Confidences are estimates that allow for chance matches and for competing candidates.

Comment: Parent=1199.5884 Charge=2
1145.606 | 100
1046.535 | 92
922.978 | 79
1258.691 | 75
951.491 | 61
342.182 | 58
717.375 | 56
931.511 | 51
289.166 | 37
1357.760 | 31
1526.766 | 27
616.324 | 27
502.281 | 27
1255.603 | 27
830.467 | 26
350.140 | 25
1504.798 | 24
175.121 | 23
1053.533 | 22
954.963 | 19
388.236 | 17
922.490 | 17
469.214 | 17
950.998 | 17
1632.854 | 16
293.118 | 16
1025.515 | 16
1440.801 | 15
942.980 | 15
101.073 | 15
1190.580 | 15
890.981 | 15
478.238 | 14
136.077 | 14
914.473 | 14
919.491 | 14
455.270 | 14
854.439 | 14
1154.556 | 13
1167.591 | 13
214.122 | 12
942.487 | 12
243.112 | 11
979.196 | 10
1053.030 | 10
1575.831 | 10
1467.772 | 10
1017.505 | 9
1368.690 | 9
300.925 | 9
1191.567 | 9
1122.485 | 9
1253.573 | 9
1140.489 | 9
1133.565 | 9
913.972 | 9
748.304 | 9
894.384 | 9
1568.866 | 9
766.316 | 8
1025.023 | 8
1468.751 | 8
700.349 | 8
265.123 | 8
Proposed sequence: YEGFGPN(deam)GAM(ox)VIVDTLTNNVNR
Confidence: 95%
PTMs: deamidation on N7 and oxidation on M10; Formula: C103H160N28O36S; Monoisotopic mass: 2397.1271 Da; Precursor error: +14.7 ppm; Share of listed intensity explained: 74%; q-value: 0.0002; Observed mass: 2397.162 Da
Explained peaks: 136.077 -> imm(Y), 175.121 -> y1, 214.122 -> int. NV, 265.123 -> a2, 289.166 -> y2, 293.118 -> b2, 350.140 -> b3, 388.236 -> y3, 502.281 -> y4, 616.324 -> y5, 700.349 -> y6-NH3, 717.375 -> y6, 748.304 -> b7-H2O, 766.316 -> b7, 830.467 -> y7, 890.981 -> y17-CH4SO^2, 894.384 -> b9, 913.972 -> y17-H2O^2, 914.473 -> y8-NH3, 919.491 -> y18-CH4SO^2, 922.978 -> y17^2, 931.511 -> y8, 942.487 -> y18-H2O^2, 942.980 -> y18-NH3^2, 951.491 -> y18^2, 1025.023 -> y19^2, 1046.535 -> y9, 1053.533 -> y20^2, 1140.489 -> b11, 1145.606 -> y10, 1167.591 -> parent-CH4SO^2, 1190.580 -> parent-H2O^2, 1253.573 -> b12, 1258.691 -> y11, 1357.760 -> y12, 1440.801 -> y13-CH4SO, 1504.798 -> y13, 1568.866 -> y15-CH4SO, 1575.831 -> y14, 1632.854 -> y15

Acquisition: Conditions of this sample: material: bacterial cells; medium: meat simulation medium; time: exponential growth phase. enzyme=trypsin. Measured on Q Exactive HF-X (HCD).